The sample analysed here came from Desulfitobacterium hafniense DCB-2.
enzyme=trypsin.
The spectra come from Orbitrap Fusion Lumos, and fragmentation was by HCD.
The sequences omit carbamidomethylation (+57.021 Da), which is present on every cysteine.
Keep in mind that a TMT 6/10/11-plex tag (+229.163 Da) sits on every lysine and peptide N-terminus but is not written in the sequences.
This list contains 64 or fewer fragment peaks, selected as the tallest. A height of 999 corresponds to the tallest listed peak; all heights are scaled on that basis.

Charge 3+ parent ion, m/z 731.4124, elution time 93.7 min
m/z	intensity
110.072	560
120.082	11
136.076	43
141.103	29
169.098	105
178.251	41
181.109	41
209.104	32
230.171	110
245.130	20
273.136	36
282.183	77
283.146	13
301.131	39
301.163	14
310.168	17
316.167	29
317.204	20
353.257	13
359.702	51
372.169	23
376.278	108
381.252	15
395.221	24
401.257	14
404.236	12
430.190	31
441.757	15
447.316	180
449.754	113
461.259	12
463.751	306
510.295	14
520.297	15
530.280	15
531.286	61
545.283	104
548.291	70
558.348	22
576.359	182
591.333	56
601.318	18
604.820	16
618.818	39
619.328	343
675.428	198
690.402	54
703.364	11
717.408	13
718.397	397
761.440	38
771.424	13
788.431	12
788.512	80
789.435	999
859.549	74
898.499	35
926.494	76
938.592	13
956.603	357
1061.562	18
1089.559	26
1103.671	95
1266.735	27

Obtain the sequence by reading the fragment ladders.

A neutral mass of 2191.215 Da follows from the precursor at m/z 731.4124 with charge 3+.

The y ions, taken from the C-terminus, build up from water plus a proton (19.018):
y1 376.278: +357.260 = K(+229.16)
y2 447.316: +71.038 = A
y3 576.359: +129.043 = E
y4 675.428: +99.069 = V
y5 788.512: +113.084 = L/I
y6 859.549: +71.037 = A
y7 956.603: +97.054 = P
y8 1103.671: +147.068 = F
y9 1266.735: +163.064 = Y
MH+ minus the last y ion: 925.49 = residues not identified by this step

b series, N-terminal residue first, counted from a proton (1.007):
b1 317.204: +316.197 = S with the terminal +229.16
b2 404.236: +87.032 = S
b3 461.259: +57.023 = G
b4 548.291: +87.032 = S
b5 619.328: +71.037 = A
b6 718.397: +99.069 = V
b7 789.435: +71.038 = A
b8 926.494: +137.059 = H
b9 1089.559: +163.065 = Y

Peptide match SSGSAVAHYFPAIVEAK; calc. mass 2191.204 Da. Caveat: nothing in these steps tells L from I.

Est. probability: 99%
Assigned peaks: [(110.072, "imm. H"), (120.082, "imm. F"), (136.076, "imm. Y"), (141.103, "int(PA-CO)"), (169.098, "int(PA)"), (181.109, "int(AH-CO)"), (209.104, "int(AH)"), (230.171, "whole tag"), (245.130, "int(FP)"), (273.136, "int(HY-CO)"), (282.183, "int(PAI)"), (301.131, "int(HY)"), (316.167, "int(FPA)"), (317.204, "b1"), (372.169, "int(AHY)"), (376.278, "y1"), (381.252, "int(PAIV)"), (404.236, "b2"), (447.316, "y2"), (461.259, "b3"), (463.751, "b8(2+)"), (510.295, "int(PAIVE)"), (520.297, "a4"), (530.280, "b4-H2O"), (545.283, "b9(2+)"), (548.291, "b4"), (558.348, "y3-H2O"), (576.359, "y3"), (591.333, "a5"), (601.318, "b5-H2O"), (618.818, "b10(2+)"), (619.328, "b5"), (675.428, "y4"), (690.402, "a6"), (718.397, "b6"), (761.440, "a7"), (771.424, "b7-H2O"), (788.512, "y5"), (789.435, "b7"), (859.549, "y6"), (898.499, "a8"), (926.494, "b8"), (938.592, "y7-H2O"), (956.603, "y7"), (1061.562, "a9"), (1089.559, "b9"), (1103.671, "y8"), (1266.735, "y9")]